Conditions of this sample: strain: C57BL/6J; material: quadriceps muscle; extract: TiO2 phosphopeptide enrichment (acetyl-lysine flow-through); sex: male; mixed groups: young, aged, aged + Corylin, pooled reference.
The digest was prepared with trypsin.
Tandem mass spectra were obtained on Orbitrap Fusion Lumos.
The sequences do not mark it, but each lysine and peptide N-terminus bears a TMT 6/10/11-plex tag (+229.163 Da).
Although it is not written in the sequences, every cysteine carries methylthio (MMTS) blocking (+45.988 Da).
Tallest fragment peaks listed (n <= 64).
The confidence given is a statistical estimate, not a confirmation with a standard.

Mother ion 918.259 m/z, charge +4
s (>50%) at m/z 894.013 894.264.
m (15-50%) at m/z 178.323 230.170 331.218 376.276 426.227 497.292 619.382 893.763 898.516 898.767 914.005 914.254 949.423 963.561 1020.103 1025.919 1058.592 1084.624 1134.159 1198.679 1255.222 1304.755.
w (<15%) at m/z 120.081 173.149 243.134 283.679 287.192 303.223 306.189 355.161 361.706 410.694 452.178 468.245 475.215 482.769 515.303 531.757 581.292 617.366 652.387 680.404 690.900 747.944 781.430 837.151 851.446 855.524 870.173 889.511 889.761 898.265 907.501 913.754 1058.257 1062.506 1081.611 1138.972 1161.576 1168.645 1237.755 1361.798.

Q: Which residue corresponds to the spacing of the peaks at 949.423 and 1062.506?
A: Subtraction gives 113.083, which matches the residue mass of leucine or isoleucine (L/I) (113.084).

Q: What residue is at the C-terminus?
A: K = lysine.

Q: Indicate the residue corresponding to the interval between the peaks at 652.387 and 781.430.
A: The spacing comes out at 129.043. That corresponds to glutamate (E), residue mass 129.043.

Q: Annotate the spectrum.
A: {"894.013": "precursor-H3PO4++++ 13C", "894.264": "precursor-H3PO4++++ 13C2", "331.218": "b1", "497.292": "b3-H3PO4", "230.170": "tag ion", "619.382": "y6++", "893.763": "precursor-H3PO4++++", "914.005": "precursor-NH3++++", "1084.624": "y12++", "963.561": "y10++", "1134.159": "y13++", "1255.222": "y15++", "1198.679": "y14++", "949.423": "b6", "914.254": "precursor-NH3++++ 13C", "1020.103": "y11++", "1304.755": "y16++", "376.276": "y1", "1025.919": "y20+++", "851.446": "b6-H3PO4", "837.151": "y15+++", "913.754": "precursor-H2O++++", "303.223": "a1", "355.161": "PQE internal", "855.524": "y8++", "652.387": "y3", "870.173": "y16+++", "781.430": "y4", "1062.506": "b7", "243.134": "EI internal", "120.081": "imm F", "680.404": "y11+++", "468.245": "PQEI internal", "1237.755": "y6", "1161.576": "b8"}

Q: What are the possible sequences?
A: TPS[Phospho]PQEIVLEVELSEKDVKEFEK
Confidence: 99%

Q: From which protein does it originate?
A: Isoform 3 of Titin (Ttn, A2ASS6-3), residues 5208 to 5230; number of other genes with the same peptide: 1.

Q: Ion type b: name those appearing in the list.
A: b1, b6, b7 and b8.